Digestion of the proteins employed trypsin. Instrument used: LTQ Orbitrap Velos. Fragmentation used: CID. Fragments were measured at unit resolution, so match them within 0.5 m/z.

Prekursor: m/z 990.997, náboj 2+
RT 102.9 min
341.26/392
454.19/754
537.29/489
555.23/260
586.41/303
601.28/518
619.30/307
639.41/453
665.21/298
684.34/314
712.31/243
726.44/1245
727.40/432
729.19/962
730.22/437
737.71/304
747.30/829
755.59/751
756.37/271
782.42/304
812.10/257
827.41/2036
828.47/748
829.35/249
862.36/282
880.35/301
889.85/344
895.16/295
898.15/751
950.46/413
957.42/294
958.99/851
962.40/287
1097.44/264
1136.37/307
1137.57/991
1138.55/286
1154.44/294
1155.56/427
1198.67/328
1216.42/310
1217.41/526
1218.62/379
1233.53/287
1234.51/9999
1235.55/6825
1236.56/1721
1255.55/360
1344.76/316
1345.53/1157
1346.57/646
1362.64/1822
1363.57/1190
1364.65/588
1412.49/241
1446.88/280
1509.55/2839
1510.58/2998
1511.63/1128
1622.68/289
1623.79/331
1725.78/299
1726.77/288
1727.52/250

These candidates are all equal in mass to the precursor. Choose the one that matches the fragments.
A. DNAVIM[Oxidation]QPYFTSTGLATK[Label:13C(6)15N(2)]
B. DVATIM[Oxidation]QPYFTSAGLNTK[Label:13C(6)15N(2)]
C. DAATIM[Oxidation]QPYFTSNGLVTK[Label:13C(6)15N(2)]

Best fit: C
b and y ions matched in the spectrum: 1 for A, 2 for B and 17 for C.

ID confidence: almost certain, 99%
Peak annotations: y6 639.41, y7 726.44, y8 827.41, y10 1137.57, y11 1234.51, y12 1362.64, y13 1509.55, y14++ 812.10, y15++ 862.36, y16++ 898.15, b6 619.30, b7 747.30, b10 1154.44, b11 1255.55, b16 1725.78, y9-NH3 957.42, y12-H2O 1344.76, b5-H2O 454.19, b6-H2O 601.28, b7-H2O 729.19, b10-H2O 1136.37, y7 isotope 727.40, y8 isotope 828.47, y10 isotope 1138.55, y11 isotope 1235.55, y12 isotope 1363.57, y13 isotope 1510.58, b16 isotope 1726.77